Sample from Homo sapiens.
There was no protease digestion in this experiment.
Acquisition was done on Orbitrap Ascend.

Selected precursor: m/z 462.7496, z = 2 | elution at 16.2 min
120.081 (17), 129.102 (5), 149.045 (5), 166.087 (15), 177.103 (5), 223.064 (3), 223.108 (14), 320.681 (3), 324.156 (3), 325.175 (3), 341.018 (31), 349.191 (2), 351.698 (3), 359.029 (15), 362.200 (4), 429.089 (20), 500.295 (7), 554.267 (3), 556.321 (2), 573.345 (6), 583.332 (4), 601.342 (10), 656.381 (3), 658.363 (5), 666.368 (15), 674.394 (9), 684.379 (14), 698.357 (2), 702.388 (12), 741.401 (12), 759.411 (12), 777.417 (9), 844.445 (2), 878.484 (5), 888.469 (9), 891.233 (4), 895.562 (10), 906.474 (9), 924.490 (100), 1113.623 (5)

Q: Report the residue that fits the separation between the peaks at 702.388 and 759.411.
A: The residue mass of glycine (G) is 57.021, which matches the gap of 57.023.

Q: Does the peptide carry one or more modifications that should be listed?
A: Negative.

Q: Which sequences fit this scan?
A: RKSQTTGF
Est. probability: 99%

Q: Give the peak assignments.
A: y1 (166.087) | y2 (223.108) | y3 (324.156) | b4 (500.295) | b5 (601.342) | b6 (702.388) | b6++ (351.698) | b7 (759.411) | b5-H2O (583.332) | b6-H2O (684.379) | b7-H2O (741.401) | a5 (573.345) | a6 (674.394) | p (924.490) | imm(F) (120.081)

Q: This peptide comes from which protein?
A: Protein phosphatase 3 catalytic subunit alpha (PPP3CA, Q08209), residues 292 to 299 (shared; other genes: 1).

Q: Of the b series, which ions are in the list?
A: b4, b5, b6 and b7.